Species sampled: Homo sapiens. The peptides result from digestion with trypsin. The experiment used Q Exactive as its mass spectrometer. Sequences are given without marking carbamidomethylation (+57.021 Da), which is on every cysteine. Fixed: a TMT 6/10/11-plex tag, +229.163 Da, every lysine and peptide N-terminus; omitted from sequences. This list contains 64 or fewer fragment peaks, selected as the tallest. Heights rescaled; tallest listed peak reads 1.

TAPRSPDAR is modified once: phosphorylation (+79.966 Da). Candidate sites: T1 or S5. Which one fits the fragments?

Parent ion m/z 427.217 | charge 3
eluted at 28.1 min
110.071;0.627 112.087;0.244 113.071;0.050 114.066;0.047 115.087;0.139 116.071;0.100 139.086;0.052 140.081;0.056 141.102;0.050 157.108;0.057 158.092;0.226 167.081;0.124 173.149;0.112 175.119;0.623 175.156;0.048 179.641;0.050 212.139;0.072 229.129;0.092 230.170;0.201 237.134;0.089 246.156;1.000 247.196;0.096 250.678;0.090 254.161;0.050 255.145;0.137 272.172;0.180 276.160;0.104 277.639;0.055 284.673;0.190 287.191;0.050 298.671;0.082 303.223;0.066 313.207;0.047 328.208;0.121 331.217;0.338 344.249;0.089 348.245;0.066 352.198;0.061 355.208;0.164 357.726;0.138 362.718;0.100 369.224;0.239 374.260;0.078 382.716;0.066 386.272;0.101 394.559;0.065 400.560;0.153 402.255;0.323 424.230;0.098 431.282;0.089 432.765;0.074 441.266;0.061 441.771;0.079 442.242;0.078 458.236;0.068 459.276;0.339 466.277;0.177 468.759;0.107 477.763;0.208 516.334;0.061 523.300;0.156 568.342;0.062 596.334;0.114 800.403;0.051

The site is S5, that is, TAPRS(+79.97)PDAR. Agreement with b4²⁺ at 328.208, b1 at 331.217 and b2 at 402.255 is found for S5 but not for T1.

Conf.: very high
Fragment assignments:
* 246.156 = y2
* 175.119 = y1
* 331.217 = b1
* 402.255 = b2
* 112.087 = immonium R-NH3
* 158.092 = y1-NH3
* 230.170 = tag ion
* 328.208 = b4²⁺
* 468.759 = b7-H3PO4²⁺
* 362.718 = b5-H3PO4²⁺
* 229.129 = y2-NH3
* 374.260 = a2
* 458.236 = y4
* 303.223 = a1
* 394.559 = prec-H3PO4³⁺
* 157.108 = y1-H2O